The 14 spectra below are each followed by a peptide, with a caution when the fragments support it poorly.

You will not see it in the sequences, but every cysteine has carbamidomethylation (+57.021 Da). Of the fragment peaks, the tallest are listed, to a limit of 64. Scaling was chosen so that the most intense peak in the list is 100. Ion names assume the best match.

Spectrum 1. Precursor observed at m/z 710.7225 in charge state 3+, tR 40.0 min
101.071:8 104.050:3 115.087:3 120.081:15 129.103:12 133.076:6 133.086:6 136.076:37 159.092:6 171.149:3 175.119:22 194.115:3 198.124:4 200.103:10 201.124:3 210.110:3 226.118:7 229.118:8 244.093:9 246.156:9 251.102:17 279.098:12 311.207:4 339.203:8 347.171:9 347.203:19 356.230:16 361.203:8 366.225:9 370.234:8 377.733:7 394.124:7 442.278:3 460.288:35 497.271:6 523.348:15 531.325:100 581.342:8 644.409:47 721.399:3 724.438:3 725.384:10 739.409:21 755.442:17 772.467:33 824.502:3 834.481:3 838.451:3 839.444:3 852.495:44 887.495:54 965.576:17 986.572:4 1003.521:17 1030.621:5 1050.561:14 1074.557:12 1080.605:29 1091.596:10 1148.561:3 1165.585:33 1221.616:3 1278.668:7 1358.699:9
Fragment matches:
- 175.119: y1 +R
- 246.156: y2 +A
- 347.203: y3 +T
- 460.288: y4 +L
- 531.325: y5 +A
- 644.409: y6 +L
- 772.467: y7 +Q
- 887.495: y8 +D
- 1050.561: y9 +Y
- 1165.585: y10 +D
- 1278.668: y11 +I
- 839.444: y15(2+)
- 356.230: b3 +KLN
- 581.342: b5 +PQ
- 739.409: b7 +TG
- 852.495: b8 +L
- 965.576: b9 +I
- 1080.605: b10 +D
- 1358.699: b12 +YD
- 442.278: y4-H2O
- 755.442: y7-NH3
- 377.733: y7-H2O(2+)
- 1148.561: y10-NH3
- 339.203: b3-NH3
- 721.399: b7-H2O
- 361.203: b7-H2O(2+)
- 834.481: b8-H2O
- 824.502: a8
- 198.124: internal PQ-CO
- 201.124: internal ID-CO
- 226.118: internal PQ
- 229.118: internal ID
- 244.093: internal DQ
- 251.102: internal DY-CO
- 279.098: internal DY
- 394.124: internal DYD
- 497.271: internal PQTGL
- 101.071: imm(Q)
- 136.076: imm(Y)
Possible sequences:
  KLNPQTGLIDYDQLALTAR (prob. 0.99)
PTMs: none
Bond coverage: 15 of 18

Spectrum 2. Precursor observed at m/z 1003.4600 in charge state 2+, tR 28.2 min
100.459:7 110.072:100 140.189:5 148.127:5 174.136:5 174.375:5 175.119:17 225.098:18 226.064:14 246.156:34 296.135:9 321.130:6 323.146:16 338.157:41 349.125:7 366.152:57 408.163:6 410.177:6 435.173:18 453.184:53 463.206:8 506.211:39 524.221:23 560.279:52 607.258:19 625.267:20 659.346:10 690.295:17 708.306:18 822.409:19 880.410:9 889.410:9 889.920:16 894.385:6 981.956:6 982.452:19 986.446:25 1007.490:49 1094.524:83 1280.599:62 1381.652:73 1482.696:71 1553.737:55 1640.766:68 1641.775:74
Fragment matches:
- 175.119: y1 +R
- 246.156: y2 +A
- 560.279: y6
- 659.346: y7 +V
- 822.409: y8 +Y
- 1007.490: y10 +GQ
- 1094.524: y11 +S
- 1280.599: y12 +W
- 1381.652: y13 +T
- 1482.696: y14 +T
- 1553.737: y15 +A
- 1640.766: y16 +S
- 889.410: y17(2+) +H
- 366.152: b3 +(carb)-NAH
- 453.184: b4 +S
- 524.221: b5 +A
- 625.267: b6 +T
- 880.410: y17-H2O(2+)
- 349.125: b3-NH3
- 435.173: b4-H2O
- 506.211: b5-H2O
- 607.258: b6-H2O
- 708.306: b7-H2O
- 894.385: b8-H2O
- 338.157: a3
- 225.098: internal HS
- 296.135: internal AHS
- 110.072: imm(H)
- 1641.775: y16+i
Possible sequences:
  (carb)-NAHSATTWSGQYVGGAEAR (prob. 0.90)
PTMs: carbamylation on the N-terminus
Bond coverage: 13 of 18

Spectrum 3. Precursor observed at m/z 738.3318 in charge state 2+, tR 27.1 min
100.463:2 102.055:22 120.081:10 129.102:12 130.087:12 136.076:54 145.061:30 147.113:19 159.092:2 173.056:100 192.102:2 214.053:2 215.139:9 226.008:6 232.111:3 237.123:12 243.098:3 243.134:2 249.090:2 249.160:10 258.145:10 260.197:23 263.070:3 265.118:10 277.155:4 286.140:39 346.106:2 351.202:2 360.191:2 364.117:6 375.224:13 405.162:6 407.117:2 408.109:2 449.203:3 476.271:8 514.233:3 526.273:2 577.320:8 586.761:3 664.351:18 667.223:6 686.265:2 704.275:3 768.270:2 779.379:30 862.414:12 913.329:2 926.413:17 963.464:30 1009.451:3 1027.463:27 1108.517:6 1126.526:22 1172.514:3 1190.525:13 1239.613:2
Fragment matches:
- 147.113: y1 +K
- 260.197: y2 +I
- 375.224: y3 +D
- 476.271: y4 +T
- 577.320: y5 +T
- 664.351: y6 +S
- 779.379: y7 +D
- 926.413: y8 +M(ox)
- 1027.463: y9 +T
- 514.233: y9(2+)
- 1190.525: y10 +Y
- 173.056: b1 +(carb)-E
- 286.140: b2 +I
- 449.203: b3 +Y
- 129.102: y1-H2O
- 130.087: y1-NH3
- 862.414: y8-CH4SO
- 963.464: y9-CH4SO
- 1009.451: y9-H2O
- 1126.526: y10-CH4SO
- 1172.514: y10-H2O
- 586.761: y10-H2O(2+)
- 1239.613: y11-CH4SO
- 145.061: a1
- 258.145: a2
- 237.123: internal YT-CO
- 249.090: internal TM(ox)
- 249.160: internal IY-CO
- 263.070: internal M(ox)D
- 265.118: internal YT
- 277.155: internal IY
- 346.106: internal TM(ox)D-H2O
- 364.117: internal TM(ox)D
- 405.162: internal DSTT
- 102.055: imm(E)
- 136.076: imm(Y)
Possible sequences:
  (carb)-EIYTM(ox)DSTTDIK (prob. 0.90)
PTMs: carbamylation on the N-terminus and oxidation on M5
Bond coverage: 11 of 11

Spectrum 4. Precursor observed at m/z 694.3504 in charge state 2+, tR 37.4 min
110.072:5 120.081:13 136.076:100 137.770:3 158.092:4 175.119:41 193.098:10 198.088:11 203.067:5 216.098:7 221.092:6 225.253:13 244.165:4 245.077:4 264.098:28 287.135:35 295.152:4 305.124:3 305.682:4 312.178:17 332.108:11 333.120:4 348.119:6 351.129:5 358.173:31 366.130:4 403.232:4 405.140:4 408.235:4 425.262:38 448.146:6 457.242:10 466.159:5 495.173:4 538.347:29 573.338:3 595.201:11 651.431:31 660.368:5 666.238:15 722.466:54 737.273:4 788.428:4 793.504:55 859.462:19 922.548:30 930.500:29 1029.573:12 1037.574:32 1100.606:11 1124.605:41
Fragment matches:
- 175.119: y1 +R
- 312.178: y2 +H
- 425.262: y3 +L
- 538.347: y4 +I
- 651.431: y5 +L
- 722.466: y6 +A
- 793.504: y7 +A
- 922.548: y8 +E
- 1037.574: y9 +D
- 1124.605: y10 +S
- 264.098: b2 +(carb)-GY
- 351.129: b3 +S
- 466.159: b4 +D
- 595.201: b5 +E
- 666.238: b6 +A
- 737.273: b7 +A
- 158.092: y1-NH3
- 295.152: y2-NH3
- 408.235: y3-NH3
- 333.120: b3-H2O
- 448.146: b4-H2O
- 203.067: internal SD
- 245.077: internal DE
- 332.108: internal SDE
- 348.119: internal YSD-H2O
- 366.130: internal YSD
- 495.173: internal YSDE
- 110.072: imm(H)
- 136.076: imm(Y)
Possible sequences:
  (carb)-GYSDEAALILHR (prob. 0.90)
PTMs: carbamylation on the N-terminus
Bond coverage: 10 of 11

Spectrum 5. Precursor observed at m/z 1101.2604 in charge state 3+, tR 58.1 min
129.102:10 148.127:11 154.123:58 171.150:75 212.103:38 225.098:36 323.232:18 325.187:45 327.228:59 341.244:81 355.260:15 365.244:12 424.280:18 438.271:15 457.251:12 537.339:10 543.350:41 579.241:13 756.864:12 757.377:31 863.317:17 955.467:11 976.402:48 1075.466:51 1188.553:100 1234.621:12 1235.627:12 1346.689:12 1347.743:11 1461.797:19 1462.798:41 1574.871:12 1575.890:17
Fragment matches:
- 543.350: y5
- 1347.743: y12
- 1461.797: y14 +GG
- 1574.871: y15 +L
- 225.098: b2 +SH
- 863.317: b8
- 976.402: b9 +I
- 1075.466: b10 +V
- 1188.553: b11 +L
- 756.864: b14(2+) +PNI
- 129.102: y1-H2O
- 325.187: internal LPN
- 438.271: internal LPNI
- 537.339: internal PNILV
- 1462.798: y14+i
Possible sequences:
  SHGSESDYIVLPNILVLGGSILM(ox)ESKPVSLK at M+3 (prob. 0.90)
PTMs: oxidation on M23
Bond coverage: 10 of 30

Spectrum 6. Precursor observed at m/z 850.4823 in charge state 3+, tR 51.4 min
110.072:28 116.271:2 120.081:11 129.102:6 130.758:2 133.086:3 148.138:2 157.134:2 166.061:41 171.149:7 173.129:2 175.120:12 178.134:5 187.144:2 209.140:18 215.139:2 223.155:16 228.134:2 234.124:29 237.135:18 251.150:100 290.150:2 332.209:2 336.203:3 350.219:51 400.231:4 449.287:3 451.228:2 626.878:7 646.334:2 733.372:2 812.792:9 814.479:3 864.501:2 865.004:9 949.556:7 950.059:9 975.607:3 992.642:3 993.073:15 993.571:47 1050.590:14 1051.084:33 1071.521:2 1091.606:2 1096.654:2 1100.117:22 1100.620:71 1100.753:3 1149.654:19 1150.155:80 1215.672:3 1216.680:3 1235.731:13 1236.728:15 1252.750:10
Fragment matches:
- 175.120: y1 +R
- 400.231: y3 +PQ
- 992.642: y8
- 1252.750: y10 +PY
- 626.878: y10(2+)
- 814.479: y13(2+) +FN(deam)L
- 865.004: y14(2+) +T
- 950.059: y16(2+) +GL
- 993.571: y17(2+) +S
- 1051.084: y18(2+) +D
- 1100.620: y19(2+) +V
- 1150.155: y20(2+) +V
- 812.792: y21(3+) +H
- 251.150: b2 +IH
- 350.219: b3 +V
- 449.287: b4 +V
- 975.607: y8-NH3
- 1235.731: y10-NH3
- 1091.606: y19-H2O(2+)
- 332.209: b3-H2O
- 223.155: a2
- 187.144: internal LT-CO
- 209.140: internal HV-CO
- 215.139: internal LT
- 237.135: internal HV
- 336.203: internal HVV
- 110.072: imm(H)
- 120.081: imm(F)
- 1236.728: y10-NH3+i
Possible sequences:
  IHVVDSGLTFN(deam)LPYPLILRPQR (prob. 0.85)
  anything else (prob. 0.15)
PTMs: deamidation on N11
Bond coverage: 12 of 21

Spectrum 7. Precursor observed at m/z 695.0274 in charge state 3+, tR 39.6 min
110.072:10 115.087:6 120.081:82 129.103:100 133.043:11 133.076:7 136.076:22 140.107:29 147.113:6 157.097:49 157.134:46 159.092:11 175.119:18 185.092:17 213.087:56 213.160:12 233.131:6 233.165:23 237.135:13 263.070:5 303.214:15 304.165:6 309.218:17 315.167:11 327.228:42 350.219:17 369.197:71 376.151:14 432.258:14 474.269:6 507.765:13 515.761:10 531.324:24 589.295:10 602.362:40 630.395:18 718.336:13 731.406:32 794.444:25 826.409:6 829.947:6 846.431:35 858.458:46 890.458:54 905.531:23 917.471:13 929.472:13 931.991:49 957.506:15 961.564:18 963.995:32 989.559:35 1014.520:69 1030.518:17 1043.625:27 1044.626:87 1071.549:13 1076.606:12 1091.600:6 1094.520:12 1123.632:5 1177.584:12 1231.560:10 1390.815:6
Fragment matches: no ion series assigned
Possible sequences: no confident match

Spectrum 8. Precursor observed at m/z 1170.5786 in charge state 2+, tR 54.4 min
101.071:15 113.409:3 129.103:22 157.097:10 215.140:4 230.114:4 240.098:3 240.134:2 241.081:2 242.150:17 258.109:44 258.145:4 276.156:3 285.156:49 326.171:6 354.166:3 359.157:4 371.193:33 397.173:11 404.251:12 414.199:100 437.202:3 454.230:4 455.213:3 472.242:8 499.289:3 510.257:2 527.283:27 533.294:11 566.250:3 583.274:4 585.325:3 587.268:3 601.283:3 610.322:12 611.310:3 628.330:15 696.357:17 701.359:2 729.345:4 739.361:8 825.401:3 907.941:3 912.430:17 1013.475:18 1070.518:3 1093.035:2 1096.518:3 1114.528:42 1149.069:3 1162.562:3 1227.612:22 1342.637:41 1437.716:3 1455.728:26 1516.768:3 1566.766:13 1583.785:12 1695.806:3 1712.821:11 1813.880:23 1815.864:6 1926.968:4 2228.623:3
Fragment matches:
- 276.156: y2 +EK
- 404.251: y3 +K
- 533.294: y4 +E
- 696.357: y5 +Y
- 825.401: y6 +E
- 912.430: y7 +S
- 1013.475: y8 +T
- 1114.528: y9 +T
- 1227.612: y10 +I
- 1342.637: y11 +D
- 1455.728: y12 +L
- 1583.785: y13 +Q
- 1712.821: y14 +E
- 1813.880: y15 +T
- 1926.968: y16 +I
- 157.097: b1 +(carb)-I
- 285.156: b2 +Q
- 414.199: b3 +E
- 527.283: b4 +I
- 628.330: b5 +T
- 258.145: y2-H2O
- 1437.716: y12-H2O
- 1566.766: y13-NH3
- 1695.806: y14-NH3
- 397.173: b3-NH3
- 510.257: b4-NH3
- 610.322: b5-H2O
- 611.310: b5-NH3
- 739.361: b6-H2O
- 1096.518: b9-NH3
- 129.103: a1
- 499.289: a4
- 215.140: internal IT
- 230.114: internal QE-CO
- 240.098: internal QE-H2O
- 242.150: internal QL
- 258.109: internal QE
- 359.157: internal TEQ
- 371.193: internal QEI
- 472.242: internal QEIT
- 101.071: imm(Q)
Possible sequences:
  (carb)-IQEITEQLDITTSEYEKEK (prob. 0.85)
  anything else (prob. 0.15)
PTMs: carbamylation on the N-terminus
Bond coverage: 17 of 18

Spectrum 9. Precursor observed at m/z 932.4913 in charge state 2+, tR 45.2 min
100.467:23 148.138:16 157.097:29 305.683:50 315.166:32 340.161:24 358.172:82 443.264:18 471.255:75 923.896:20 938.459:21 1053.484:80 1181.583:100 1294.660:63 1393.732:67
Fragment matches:
- 938.459: y8
- 1053.484: y9 +D
- 1181.583: y10 +K
- 1294.660: y11 +I
- 1393.732: y12 +V
- 157.097: b1 +(carb)-I
- 358.172: b3 +SN
- 471.255: b4 +I
- 340.161: b3-H2O
- 443.264: a4
- 315.166: internal SNI
Possible sequences:
  (carb)-ISNIVIKDDVASEVYR (prob. 0.40)
  anything else (prob. 0.60)

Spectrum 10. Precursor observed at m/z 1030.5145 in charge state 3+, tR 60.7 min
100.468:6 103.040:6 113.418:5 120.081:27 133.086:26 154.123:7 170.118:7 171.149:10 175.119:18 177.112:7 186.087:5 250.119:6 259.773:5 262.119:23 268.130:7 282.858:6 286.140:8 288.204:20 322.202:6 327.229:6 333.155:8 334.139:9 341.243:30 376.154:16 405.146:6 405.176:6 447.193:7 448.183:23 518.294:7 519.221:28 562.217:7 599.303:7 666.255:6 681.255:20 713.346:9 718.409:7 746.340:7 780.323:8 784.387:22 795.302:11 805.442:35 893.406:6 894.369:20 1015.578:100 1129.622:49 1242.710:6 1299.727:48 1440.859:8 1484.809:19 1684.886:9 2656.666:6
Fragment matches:
- 175.119: y1 +R
- 288.204: y2 +L
- 518.294: y4 +TE
- 718.409: y6 +TV
- 805.442: y7 +S
- 1015.578: y9 +PI
- 1129.622: y10 +N
- 1242.710: y11 +L
- 1299.727: y12 +G
- 1484.809: y14 +NA
- 1684.886: y16 +AE
- 262.119: b2 +(carb)-AF
- 333.155: b3 +A
- 448.183: b4 +D
- 519.221: b5 +A
- 666.255: b6 +M(ox)
- 795.302: b7 +E
- 894.369: b8 +V
- 186.087: internal NA
- 268.130: internal PST-H2O
- 286.140: internal PST
- 334.139: internal FAD
- 376.154: internal M(ox)EV
- 405.146: internal ADAM(ox)
- 405.176: internal FADA
- 447.193: internal AM(ox)EV
- 599.303: internal PSTLAE
- 120.081: imm(F)
Possible sequences:
  (carb)-AFADAM(ox)EVIPSTLAENAGLNPISTVTELR (prob. 0.85)
  anything else (prob. 0.15)
PTMs: carbamylation on the N-terminus and oxidation on M6
Bond coverage: 18 of 28

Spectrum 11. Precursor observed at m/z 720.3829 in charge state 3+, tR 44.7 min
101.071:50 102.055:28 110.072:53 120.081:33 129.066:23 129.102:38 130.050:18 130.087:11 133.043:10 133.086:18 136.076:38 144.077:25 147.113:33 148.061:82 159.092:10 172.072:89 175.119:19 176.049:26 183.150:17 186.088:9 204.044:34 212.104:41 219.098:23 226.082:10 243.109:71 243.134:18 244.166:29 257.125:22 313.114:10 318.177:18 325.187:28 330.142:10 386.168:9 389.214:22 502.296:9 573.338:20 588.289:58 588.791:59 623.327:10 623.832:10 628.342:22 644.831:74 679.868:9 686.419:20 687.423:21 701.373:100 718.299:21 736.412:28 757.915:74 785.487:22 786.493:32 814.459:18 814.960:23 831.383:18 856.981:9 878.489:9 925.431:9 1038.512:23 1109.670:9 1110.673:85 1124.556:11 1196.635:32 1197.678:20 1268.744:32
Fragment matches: no ion series assigned
Possible sequences: no confident match

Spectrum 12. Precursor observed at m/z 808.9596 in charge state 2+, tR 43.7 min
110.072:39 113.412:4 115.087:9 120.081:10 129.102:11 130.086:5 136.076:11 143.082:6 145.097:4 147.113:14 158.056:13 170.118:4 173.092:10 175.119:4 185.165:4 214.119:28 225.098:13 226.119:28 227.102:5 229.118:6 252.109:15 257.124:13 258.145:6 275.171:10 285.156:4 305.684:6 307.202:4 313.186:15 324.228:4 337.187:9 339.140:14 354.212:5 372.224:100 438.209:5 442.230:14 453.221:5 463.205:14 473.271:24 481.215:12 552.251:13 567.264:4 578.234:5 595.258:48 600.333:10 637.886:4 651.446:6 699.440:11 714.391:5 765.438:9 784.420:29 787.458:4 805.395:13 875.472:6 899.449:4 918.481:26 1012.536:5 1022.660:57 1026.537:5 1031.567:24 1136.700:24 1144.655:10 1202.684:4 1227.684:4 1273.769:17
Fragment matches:
- 147.113: y1 +K
- 275.171: y2 +Q
- 372.224: y3 +P
- 473.271: y4 +T
- 699.440: y6 +LL
- 1022.660: y9 +PLL
- 1136.700: y10 +N
- 1273.769: y11 +H
- 158.056: b1 +(carb)-N
- 257.124: b2 +V
- 481.215: b4 +SH
- 595.258: b5 +N
- 805.395: b7 +PL
- 918.481: b8 +L
- 1031.567: b9 +L
- 1144.655: b10 +L
- 129.102: y1-H2O
- 130.086: y1-NH3
- 258.145: y2-NH3
- 354.212: y3-H2O
- 463.205: b4-H2O
- 578.234: b5-NH3
- 1227.684: b11-H2O
- 453.221: a4
- 567.264: a5
- 225.098: internal SH
- 226.119: internal PQ
- 252.109: internal HN
- 324.228: internal PLL
- 339.140: internal SHN
- 438.209: internal VSHN
- 651.446: internal PLLLLT
- 110.072: imm(H)
Possible sequences:
  (carb)-NVSHNPLLLLTPQK (prob. 0.90)
PTMs: carbamylation on the N-terminus
Bond coverage: 12 of 13

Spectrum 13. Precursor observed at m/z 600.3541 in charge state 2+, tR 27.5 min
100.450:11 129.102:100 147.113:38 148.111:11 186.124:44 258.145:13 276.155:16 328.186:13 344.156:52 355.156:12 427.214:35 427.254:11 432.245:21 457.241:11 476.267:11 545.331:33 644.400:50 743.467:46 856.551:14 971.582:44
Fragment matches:
- 147.113: y1 +K
- 276.155: y2 +E
- 432.245: y4 +GV
- 545.331: y5 +L
- 644.400: y6 +V
- 743.467: y7 +V
- 856.551: y8 +I
- 971.582: y9 +D
- 344.156: b3 +(carb)-GKD
- 457.241: b4 +I
- 129.102: y1-H2O
- 258.145: y2-H2O
- 328.186: internal DIV
- 427.254: internal DIVV
Possible sequences:
  (carb)-GKDIVVLGVEK (prob. 0.90)
PTMs: carbamylation on the N-terminus
Bond coverage: 8 of 10

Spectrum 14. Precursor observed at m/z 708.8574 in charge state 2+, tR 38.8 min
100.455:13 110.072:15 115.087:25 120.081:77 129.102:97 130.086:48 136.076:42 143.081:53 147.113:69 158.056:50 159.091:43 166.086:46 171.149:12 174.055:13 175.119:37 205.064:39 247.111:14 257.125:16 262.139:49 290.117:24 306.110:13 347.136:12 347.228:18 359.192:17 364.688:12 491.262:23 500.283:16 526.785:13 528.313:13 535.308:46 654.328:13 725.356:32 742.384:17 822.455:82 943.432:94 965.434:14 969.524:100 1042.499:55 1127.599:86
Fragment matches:
- 147.113: y1 +K
- 347.228: y3 +TV
- 535.308: y5 +TS
- 822.455: y8 +STV
- 969.524: y9 +F
- 1127.599: y11 +GT
- 143.081: b1 +(carb)-V
- 290.117: b2 +M(ox)
- 347.136: b3 +G
- 129.102: y1-H2O
- 130.086: y1-NH3
- 526.785: y10-H2O(2+)
- 965.434: b9-H2O
- 115.087: a1
- 205.064: internal M(ox)G
- 306.110: internal M(ox)GT
- 120.081: imm(F)
Possible sequences:
  (carb)-VM(ox)GTFSTVTSTVK (prob. 0.90)
PTMs: carbamylation on the N-terminus and oxidation on M2
Bond coverage: 8 of 12

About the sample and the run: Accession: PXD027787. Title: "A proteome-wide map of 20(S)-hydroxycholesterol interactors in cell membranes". Taxonomy: Mus musculus. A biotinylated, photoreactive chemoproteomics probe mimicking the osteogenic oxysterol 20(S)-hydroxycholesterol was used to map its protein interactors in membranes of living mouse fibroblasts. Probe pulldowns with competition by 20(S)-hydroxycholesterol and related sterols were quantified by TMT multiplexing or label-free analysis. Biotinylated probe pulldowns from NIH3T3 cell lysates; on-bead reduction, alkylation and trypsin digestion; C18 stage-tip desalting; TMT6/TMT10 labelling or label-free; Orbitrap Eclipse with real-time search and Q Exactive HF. Recorded for this sample: strain: NIH3T3; material: cell lysate; extract: biotinylated 20(S)-hydroxycholesterol probe pulldown. The protease used was trypsin. Fragmented by HCD.